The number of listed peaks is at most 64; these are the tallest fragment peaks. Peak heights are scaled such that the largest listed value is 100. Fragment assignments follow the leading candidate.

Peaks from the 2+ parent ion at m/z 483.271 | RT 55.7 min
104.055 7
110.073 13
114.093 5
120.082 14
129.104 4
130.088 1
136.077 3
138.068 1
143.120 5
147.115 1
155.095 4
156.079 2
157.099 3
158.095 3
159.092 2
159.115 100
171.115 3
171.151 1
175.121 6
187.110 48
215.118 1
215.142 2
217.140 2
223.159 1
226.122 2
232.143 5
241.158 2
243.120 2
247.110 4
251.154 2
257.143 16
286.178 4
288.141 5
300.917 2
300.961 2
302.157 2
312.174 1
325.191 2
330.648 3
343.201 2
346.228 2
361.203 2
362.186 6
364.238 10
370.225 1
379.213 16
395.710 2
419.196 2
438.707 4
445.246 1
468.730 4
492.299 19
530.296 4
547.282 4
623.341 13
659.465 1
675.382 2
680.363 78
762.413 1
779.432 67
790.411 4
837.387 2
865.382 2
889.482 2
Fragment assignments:
- y1 +R, 175.121
- y2 +G, 232.143
- y3 +F, 379.213
- y4 +I, 492.299
- y5 +M, 623.341
- y5^2, 312.174
- y6 +G, 680.363
- y7 +V, 779.432
- b2 +SV, 187.110
- b3 +V, 286.178
- b4 +G, 343.201
- y1-17, 158.095
- y2-17, 215.118
- y3-18, 361.203
- y3-17, 362.186
- y7-17, 762.413
- b4-18, 325.191
- a2, 159.115
- internal VG-28, 129.104
- internal VG, 157.099
- internal VGM, 288.141
- internal GMI, 302.157
- imm M, 104.055
- imm F, 120.082
Candidate: SVVGMIFGR
Certainty: 99%
Mods: none; Elemental formula: C43H72N12O11S; Bonds covered: 7 of 8; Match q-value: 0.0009; Organism: Leuconostoc gelidum; Precursor neutral mass: 964.527 Da; Order not shown by the fragments: S1-V2

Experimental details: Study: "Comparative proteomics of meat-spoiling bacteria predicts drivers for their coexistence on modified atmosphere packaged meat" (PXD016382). Sample details: material: bacterial cells; medium: meat simulation medium; time: exponential growth phase. Enzyme used for proteolysis: trypsin. Run on Q Exactive HF-X, fragmented with HCD.